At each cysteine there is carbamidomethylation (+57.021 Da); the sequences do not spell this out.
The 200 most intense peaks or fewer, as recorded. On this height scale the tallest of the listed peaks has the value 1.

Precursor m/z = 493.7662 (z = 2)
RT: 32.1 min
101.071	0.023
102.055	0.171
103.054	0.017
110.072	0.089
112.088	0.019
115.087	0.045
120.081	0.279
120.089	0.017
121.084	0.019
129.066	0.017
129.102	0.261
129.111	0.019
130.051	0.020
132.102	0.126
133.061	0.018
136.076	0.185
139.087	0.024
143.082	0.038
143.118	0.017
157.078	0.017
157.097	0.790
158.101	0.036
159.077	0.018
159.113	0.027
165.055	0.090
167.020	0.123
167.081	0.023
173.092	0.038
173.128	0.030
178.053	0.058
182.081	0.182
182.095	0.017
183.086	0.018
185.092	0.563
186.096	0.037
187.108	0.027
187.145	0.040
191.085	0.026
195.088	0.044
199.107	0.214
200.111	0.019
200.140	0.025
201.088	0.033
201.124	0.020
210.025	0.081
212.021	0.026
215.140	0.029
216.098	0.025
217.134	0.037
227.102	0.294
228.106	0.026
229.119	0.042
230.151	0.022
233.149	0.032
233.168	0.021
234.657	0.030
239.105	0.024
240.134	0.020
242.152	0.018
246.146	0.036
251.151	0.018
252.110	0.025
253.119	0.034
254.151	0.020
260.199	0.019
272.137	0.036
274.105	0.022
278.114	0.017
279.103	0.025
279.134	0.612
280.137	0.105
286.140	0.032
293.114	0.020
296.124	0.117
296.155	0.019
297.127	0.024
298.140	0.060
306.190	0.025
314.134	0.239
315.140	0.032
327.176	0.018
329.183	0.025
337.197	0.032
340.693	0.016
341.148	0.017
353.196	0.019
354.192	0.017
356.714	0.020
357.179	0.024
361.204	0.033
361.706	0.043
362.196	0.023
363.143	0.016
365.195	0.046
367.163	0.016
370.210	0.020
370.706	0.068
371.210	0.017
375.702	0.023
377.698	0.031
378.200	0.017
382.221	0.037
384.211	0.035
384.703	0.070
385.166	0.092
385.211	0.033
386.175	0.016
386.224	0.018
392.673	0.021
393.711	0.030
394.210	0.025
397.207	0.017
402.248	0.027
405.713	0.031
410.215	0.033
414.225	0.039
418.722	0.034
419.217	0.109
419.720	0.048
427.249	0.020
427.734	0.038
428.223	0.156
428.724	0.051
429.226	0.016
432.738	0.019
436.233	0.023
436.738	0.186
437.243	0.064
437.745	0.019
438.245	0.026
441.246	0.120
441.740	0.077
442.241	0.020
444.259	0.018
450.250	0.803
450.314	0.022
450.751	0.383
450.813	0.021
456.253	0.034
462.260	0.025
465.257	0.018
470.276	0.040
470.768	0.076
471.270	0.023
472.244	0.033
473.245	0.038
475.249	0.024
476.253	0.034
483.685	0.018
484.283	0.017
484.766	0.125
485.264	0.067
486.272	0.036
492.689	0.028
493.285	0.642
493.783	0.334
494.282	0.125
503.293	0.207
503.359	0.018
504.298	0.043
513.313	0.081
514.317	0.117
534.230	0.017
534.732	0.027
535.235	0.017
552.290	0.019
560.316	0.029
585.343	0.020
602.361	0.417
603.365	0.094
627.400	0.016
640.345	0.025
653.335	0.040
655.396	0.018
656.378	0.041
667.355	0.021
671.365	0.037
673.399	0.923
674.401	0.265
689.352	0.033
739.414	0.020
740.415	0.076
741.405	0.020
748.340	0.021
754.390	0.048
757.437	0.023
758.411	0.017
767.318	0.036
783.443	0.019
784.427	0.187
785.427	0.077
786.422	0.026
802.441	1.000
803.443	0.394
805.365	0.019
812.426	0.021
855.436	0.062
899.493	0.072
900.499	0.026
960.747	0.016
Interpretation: SPEAVRNTL
Confidence in the match: 99%
Theoretical neutral mass: 985.5193 Da
Matched intensity: 56%
Cleavages seen: 8 of 8
Protein: Glutaminase kidney isoform, mitochondrial (GLS, O94925)
Location: 449-457
Species: Homo sapiens
Explained peaks: 132.10 y1, 233.15 y2, 503.29 y4, 602.36 y5, 673.40 y6, 802.44 y7, 899.49 y8, 450.25 y8^2+, 185.09 b2, 314.13 b3, 640.35 b6, 754.39 b7, 377.70 b7^2+, 855.44 b8, 428.22 b8^2+, 215.14 y2-H2O, 329.18 y3-H2O, 656.38 y6-NH3, 784.43 y7-H2O, 441.25 y8-H2O^2+, 441.74 y8-NH3^2+, 167.08 b2-H2O, 296.12 b3-H2O, 367.16 b4-H2O, 419.22 b8-H2O^2+, 157.10 a2, 286.14 a3, 484.77 p-H2O^2+, 173.09 int(EA-CO), 199.11 int(PE-CO), 201.09 int(EA), 216.10 int(NT), 227.10 int(PE), 298.14 int(PEA), 397.21 int(PEAV), 456.25 int(EAVR), 471.27 int(VRNT), 667.36 int(PEAVRN), 102.06 imm(E), 112.09 imm(R-NH3), 158.10 a2 iso1, 186.10 b2 iso1, 200.11 int(PE-CO) iso1, 228.11 int(PE) iso1, 297.13 b3-H2O iso1, 315.14 b3 iso1, 378.20 b7^2+ iso1, 419.72 b8-H2O^2+ iso1, 428.72 b8^2+ iso1, 429.23 b8^2+ iso2, 442.24 y8-NH3^2+ iso1, 450.75 y8^2+ iso1, 485.26 p-H2O^2+ iso1, 504.30 y4 iso1, 603.37 y5 iso1, 674.40 y6 iso1, 785.43 y7-H2O iso1, 803.44 y7 iso1, 900.50 y8 iso1

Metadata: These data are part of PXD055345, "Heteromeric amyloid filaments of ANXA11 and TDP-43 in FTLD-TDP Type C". Organism: Homo sapiens. Recorded for this sample: material: prefrontal cortex, sarkosyl-insoluble filament extract; clinical group: FTLD-TDP type C; extract: sarkosyl-insoluble, chymotrypsin digest; fraction: 1. Enzymatic digestion was performed using chymotrypsin. Instrument and fragmentation method: Q Exactive Plus, HCD.